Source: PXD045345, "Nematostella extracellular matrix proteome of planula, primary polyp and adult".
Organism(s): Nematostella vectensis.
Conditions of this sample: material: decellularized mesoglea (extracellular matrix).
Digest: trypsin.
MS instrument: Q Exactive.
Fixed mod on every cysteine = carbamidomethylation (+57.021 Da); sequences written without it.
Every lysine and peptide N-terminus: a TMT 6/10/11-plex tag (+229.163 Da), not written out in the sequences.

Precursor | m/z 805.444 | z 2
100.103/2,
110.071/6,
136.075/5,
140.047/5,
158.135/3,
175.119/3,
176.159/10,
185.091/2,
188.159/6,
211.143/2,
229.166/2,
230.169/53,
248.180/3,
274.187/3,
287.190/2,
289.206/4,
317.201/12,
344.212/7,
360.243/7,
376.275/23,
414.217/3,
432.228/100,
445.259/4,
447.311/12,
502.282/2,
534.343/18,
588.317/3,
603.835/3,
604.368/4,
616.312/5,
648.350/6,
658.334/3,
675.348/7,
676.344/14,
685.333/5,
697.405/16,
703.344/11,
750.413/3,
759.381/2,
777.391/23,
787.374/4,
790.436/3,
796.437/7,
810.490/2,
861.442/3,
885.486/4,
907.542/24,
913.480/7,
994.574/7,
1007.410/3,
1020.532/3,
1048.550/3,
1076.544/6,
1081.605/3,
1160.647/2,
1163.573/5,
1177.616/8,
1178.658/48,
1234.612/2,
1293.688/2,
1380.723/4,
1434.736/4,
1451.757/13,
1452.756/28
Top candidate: SDPSSPLYSAK, secure
Mods: only the fixed ones; Elemental formula: C66[13C]8H118N14[15N]2O23; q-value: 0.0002; Protein: RNA helicase (NEMVEDRAFT_v1g89179, A7RPJ2); Position in protein: 36-46
What each peak is:
m/z 376.275: y1
m/z 447.311: y2
m/z 534.343: y3
m/z 697.405: y4
m/z 810.490: y5
m/z 907.542: y6
m/z 994.574: y7
m/z 1081.605: y8
m/z 1178.658: y9
m/z 1293.688: y10
m/z 317.201: b1
m/z 432.228: b2
m/z 616.312: b4
m/z 703.344: b5
m/z 913.480: b7
m/z 1076.544: b8
m/z 1163.573: b9
m/z 1234.612: b10
m/z 1160.647: y9-H2O
m/z 414.217: b2-H2O
m/z 685.333: b5-H2O
m/z 289.206: a1
m/z 588.317: a4
m/z 675.348: a5
m/z 885.486: a7
m/z 1048.550: a8
m/z 796.437: precursor-H2O^2+
m/z 185.091: internal PS
m/z 211.143: internal PL
m/z 136.075: Y immonium
m/z 230.169: intact tag